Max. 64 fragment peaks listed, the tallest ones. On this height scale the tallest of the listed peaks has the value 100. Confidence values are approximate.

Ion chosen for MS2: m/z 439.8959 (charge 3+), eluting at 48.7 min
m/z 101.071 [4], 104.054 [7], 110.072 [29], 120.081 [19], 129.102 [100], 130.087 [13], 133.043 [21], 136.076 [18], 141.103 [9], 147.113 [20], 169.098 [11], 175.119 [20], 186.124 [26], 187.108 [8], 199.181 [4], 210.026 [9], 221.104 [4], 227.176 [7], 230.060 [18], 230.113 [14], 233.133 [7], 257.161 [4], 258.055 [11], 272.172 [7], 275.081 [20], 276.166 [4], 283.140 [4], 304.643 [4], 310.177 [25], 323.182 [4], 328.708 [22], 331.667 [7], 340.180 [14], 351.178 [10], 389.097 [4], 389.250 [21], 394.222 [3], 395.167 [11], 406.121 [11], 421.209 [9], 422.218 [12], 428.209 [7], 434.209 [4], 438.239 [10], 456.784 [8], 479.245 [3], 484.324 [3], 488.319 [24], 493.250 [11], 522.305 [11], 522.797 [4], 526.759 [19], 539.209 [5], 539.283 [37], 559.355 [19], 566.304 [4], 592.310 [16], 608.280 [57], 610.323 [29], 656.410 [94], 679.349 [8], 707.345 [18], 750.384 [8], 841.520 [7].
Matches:
1) C(cam)NMAGKPAVLTR	very high
PTMs: carbamidomethylation on C1; Molecular formula: C54H96N18O16S2; Calculated monoisotopic mass: 1316.6693 Da; Cleavages seen: 9 of 11; Neutral mass: 1316.666 Da; Residues the ladder does not order: C1-N2, G5-K6
Interpreted peaks: 104.054 is immonium M, 133.043 is a1, 175.119 is y1, 186.124 is y3-H2O++, 257.161 is AGK internal, 258.055 is b2-NH3, 275.081 is b2, 276.166 is y2, 328.708 is y6++, 389.097 is b3-NH3, 389.250 is y3, 406.121 is b3, 456.784 is y9++, 488.319 is y4, 522.305 is y10++, 559.355 is y5, 656.410 is y6, 841.520 is y8
Apparently also in the isolation window: GGVHAADVATQYK [z=3] - 147.113 is y1, 310.177 is y2, 351.178 is b4, 422.218 is b5, 493.250 is b6, 539.283 is y4, 608.280 is b7, 610.323 is y5, 707.345 is b8

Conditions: Sample source (organism): Arabidopsis thaliana. Recorded for this sample: strain: Col-0; material: flower buds. The protein sample was treated with trypsin for digestion. Source instrument: Q Exactive.